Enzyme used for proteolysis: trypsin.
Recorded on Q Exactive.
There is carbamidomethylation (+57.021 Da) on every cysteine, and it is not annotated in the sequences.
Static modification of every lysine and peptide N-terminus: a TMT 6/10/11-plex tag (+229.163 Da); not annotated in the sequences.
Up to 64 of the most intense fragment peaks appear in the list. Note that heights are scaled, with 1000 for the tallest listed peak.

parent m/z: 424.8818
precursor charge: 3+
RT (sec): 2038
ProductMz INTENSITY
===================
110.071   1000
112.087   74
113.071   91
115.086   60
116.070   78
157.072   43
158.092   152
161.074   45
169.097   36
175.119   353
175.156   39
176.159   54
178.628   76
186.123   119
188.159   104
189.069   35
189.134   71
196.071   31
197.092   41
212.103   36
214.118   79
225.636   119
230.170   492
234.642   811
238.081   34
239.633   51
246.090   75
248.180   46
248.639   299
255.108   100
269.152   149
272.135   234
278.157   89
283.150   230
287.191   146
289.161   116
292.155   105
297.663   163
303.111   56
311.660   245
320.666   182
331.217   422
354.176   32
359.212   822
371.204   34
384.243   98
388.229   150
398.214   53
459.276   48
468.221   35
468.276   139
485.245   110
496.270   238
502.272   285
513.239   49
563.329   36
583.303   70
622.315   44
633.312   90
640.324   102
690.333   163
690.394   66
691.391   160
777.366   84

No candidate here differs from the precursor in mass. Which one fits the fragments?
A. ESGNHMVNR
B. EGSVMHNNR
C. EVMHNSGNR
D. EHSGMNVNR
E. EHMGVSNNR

EHSGMNVNR, option D. The b and y ions that match come to 4 for A, 3 for B, 3 for C, 14 for D and 6 for E.

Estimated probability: 99%
Explained peaks: 175.119 = y1 | 289.161 = y2 | 388.229 = y3 | 502.272 = y4 | 633.312 = y5 | 690.333 = y6 | 777.366 = y7 | 359.212 = b1 | 496.270 = b2 | 248.639 = b2^2 | 583.303 = b3 | 292.155 = b3^2 | 640.324 = b4 | 320.666 = b4^2 | 158.092 = y1-NH3 | 272.135 = y2-NH3 | 371.204 = y3-NH3 | 485.245 = y4-NH3 | 239.633 = b2-H2O^2 | 283.150 = b3-H2O^2 | 622.315 = b4-H2O | 311.660 = b4-H2O^2 | 331.217 = a1 | 468.276 = a2 | 161.074 = int GM-CO | 186.123 = int NV-CO | 189.069 = int GM | 214.118 = int NV | 246.090 = int MN | 303.111 = int GMN | 110.071 = imm(H) | 112.087 = imm(R-NH3) | 230.170 = cleaved tag